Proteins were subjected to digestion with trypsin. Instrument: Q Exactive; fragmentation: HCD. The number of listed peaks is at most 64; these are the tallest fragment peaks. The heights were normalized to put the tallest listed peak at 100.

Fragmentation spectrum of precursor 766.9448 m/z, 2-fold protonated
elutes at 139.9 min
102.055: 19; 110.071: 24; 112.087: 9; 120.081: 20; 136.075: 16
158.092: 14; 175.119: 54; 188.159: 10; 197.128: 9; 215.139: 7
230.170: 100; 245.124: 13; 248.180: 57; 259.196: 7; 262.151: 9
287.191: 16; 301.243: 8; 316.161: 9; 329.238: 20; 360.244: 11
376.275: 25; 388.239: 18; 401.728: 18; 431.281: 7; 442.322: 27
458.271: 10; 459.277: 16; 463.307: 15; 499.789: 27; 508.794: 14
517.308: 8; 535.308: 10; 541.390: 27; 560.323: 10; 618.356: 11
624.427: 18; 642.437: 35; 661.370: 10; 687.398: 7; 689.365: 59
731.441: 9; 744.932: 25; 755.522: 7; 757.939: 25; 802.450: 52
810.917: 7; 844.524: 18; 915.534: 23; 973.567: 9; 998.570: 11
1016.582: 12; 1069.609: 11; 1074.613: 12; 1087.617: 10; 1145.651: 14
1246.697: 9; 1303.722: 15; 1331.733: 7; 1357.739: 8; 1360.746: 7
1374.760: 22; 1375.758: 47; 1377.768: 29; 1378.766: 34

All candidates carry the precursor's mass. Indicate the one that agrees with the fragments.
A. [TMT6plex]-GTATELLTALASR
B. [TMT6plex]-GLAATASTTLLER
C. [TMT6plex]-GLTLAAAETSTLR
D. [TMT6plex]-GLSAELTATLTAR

A, sequence [TMT6plex]-GTATELLTALASR. b and y ions matched to peaks: 19 for A, 3 for B, 3 for C and 4 for D.

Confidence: 99%
Labelled peaks: cleaved tag at 230.17, b5+ at 689.37, y1+ at 175.12, b6+ at 802.45, precursor-H2O++ at 757.94, b7+ at 915.53, imm E at 102.06, y8+ at 844.52, b2+ at 388.24, b1+ at 287.19, b3+ at 459.28, y1-NH3+ at 158.09, y11+ at 1145.65, y2-NH3+ at 245.12, b8+ at 1016.58, y10+ at 1074.61, a2+ at 360.24, y6+ at 618.36, b9-H2O+ at 1069.61, b8-H2O+ at 998.57, b4+ at 560.32, b9+ at 1087.62, a5+ at 661.37, imm R-NH3 at 112.09, y7+ at 731.44, y9+ at 973.57, y12+ at 1246.70, y2+ at 262.15, y3-NH3+ at 316.16, y5+ at 517.31, a3+ at 431.28, a1+ at 259.20